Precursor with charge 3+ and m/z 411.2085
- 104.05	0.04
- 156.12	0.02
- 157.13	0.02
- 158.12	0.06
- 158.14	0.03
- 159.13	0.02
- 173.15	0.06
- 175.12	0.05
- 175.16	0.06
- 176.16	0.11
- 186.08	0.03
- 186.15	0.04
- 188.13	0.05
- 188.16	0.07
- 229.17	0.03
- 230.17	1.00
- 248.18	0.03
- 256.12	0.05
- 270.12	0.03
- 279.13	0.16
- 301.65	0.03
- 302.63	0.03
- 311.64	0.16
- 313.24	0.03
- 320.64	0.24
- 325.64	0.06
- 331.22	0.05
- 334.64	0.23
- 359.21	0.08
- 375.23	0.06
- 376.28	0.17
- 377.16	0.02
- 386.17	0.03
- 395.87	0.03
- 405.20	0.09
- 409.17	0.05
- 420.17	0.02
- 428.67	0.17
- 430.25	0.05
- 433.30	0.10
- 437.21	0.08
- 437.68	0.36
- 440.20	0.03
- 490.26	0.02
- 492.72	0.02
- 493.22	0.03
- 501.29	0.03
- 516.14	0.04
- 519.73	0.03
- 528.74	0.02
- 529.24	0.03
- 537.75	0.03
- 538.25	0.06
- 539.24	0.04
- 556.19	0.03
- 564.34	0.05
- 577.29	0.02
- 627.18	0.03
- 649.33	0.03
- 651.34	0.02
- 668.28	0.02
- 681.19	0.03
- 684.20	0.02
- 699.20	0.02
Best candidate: (+229.16)-EAAEMGK(+229.16) and a calcium ion in place of two protons (+37.947 Da), position not fixed by the fragments 90%
Observed mass: 1230.604 Da
Peak annotations:
104.05  Imm-M
230.17  whole tag
331.22  a1
359.21  b1
376.28  y1
405.20  p-H2O³⁺
430.25  b2
433.30  y2
437.21  y6²⁺
501.29  b3
564.34  y3
668.28  b4

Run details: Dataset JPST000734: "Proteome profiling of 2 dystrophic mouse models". Species: Mus musculus. Sample details: strain: C57BL/6 background; material: tibialis anterior muscle; health: mixed: healthy and Duchenne muscular dystrophy models; time: 16 weeks of age; multiplexed genotypes: wild type, mdx, mdx52 (3 mice each); fraction: IEF fraction 47. Digest: trypsin. Data were collected with HCD fragmentation on Q Exactive.